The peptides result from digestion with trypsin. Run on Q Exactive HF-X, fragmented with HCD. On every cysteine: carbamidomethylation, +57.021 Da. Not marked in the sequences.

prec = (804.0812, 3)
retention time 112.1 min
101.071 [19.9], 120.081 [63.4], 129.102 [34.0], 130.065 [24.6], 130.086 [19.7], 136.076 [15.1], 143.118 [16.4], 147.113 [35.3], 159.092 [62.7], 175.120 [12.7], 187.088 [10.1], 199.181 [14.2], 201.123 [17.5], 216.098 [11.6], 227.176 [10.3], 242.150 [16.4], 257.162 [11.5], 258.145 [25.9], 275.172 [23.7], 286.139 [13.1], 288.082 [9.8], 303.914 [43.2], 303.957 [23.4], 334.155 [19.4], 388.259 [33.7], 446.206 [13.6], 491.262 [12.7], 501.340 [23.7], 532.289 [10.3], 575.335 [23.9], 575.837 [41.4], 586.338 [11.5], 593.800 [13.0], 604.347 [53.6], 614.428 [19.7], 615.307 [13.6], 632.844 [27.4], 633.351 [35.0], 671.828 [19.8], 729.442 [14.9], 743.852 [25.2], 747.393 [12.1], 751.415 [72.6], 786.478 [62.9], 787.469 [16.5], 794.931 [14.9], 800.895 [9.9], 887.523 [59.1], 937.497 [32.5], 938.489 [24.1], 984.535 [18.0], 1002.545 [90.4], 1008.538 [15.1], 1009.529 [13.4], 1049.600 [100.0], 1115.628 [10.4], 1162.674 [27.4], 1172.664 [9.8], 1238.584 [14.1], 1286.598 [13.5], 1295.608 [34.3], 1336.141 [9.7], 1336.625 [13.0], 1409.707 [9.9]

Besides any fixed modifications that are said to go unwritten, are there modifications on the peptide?
The answer is no.

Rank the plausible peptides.
1) KGGFTIFWADDGLDTGDLLLQK [0.99]

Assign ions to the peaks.
1002.545 (y9), 751.415 (b7), 120.081 (Imm-F), 786.478 (y7), 159.092 (Imm-W), 887.523 (y8), 604.347 (b6), 147.113 (y1), 1295.608 (b12), 129.102 (y1-H2O), 388.259 (y3), 937.497 (b8), 258.145 (y2-NH3), 275.172 (y2), 501.340 (y4), 101.071 (Imm-Q), 130.086 (y1-NH3), 614.428 (y5), 334.155 (internal FW), 984.535 (y9-H2O), 242.150 (internal LQ), 1008.538 (b9), 729.442 (y6), 199.181 (internal LL-CO), 1238.584 (b11), 286.139 (internal DGL), 491.262 (b5), 257.162 (y2-H2O), 586.338 (b6-H2O), 1115.628 (y10), 227.176 (internal LL), 288.082 (internal DDG), 1172.664 (y11)

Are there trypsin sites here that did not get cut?
Missed sites: 1, after K1.

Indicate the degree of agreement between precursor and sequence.
Theoretical m/z = 804.0812, thus error = +0.1 ppm.

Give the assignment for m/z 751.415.
For m/z 751.415, the assignment is b7: the first 7 residues (KGGFTIF), charge 1+.

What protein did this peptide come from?
Cytosolic 10-formyltetrahydrofolate dehydrogenase (Aldh1l1, Q8R0Y6), residues 129 to 150.